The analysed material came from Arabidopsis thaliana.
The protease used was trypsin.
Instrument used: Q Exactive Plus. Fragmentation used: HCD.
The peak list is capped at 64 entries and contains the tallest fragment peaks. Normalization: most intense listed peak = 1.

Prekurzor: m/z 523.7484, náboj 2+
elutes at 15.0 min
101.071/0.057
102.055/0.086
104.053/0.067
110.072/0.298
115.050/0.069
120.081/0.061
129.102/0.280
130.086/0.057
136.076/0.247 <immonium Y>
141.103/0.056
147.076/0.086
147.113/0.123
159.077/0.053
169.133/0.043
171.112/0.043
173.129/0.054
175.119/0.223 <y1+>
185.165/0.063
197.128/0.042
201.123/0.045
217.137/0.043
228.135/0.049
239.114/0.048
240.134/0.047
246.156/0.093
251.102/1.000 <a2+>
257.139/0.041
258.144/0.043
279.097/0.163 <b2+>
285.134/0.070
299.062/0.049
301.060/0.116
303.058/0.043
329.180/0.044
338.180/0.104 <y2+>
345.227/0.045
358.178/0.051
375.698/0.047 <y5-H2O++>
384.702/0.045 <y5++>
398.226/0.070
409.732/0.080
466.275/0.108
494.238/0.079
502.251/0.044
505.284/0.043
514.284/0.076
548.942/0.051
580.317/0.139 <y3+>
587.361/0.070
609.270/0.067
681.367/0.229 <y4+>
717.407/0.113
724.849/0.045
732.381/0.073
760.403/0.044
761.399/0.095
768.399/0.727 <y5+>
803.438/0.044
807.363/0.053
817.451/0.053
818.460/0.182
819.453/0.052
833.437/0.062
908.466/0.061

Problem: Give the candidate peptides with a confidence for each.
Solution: DYSTK[GG]YR, probability 99%